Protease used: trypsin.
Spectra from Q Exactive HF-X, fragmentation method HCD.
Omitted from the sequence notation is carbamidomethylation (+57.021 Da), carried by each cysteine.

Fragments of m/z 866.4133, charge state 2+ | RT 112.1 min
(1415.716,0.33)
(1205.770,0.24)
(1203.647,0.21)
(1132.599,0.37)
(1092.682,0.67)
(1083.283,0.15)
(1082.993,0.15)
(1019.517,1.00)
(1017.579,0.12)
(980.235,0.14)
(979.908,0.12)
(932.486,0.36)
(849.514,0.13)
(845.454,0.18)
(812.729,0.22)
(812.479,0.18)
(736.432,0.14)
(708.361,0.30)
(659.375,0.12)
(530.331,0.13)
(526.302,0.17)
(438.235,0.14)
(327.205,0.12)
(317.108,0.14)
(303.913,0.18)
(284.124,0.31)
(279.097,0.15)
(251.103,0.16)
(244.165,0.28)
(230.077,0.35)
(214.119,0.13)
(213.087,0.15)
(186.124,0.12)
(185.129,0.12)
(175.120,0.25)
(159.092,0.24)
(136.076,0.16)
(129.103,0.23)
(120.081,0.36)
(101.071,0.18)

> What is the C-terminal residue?
Arginine, R.

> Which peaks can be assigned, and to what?
Imm-W at 159.092 | y1 at 175.120 | internal-AL at 185.129 | internal-PD at 213.087 | b2 at 230.077 | internal-PDA at 284.124 | b3 at 317.108 | y4 at 530.331 | y5 at 659.375 | y12 2+ at 708.361 | y6 at 845.454 | y7 at 932.486 | y8 at 1019.517 | y9 at 1132.599 | y10 at 1203.647 | y12 at 1415.716

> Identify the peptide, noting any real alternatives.
DNSPDALSSWEELLR - very high, 99%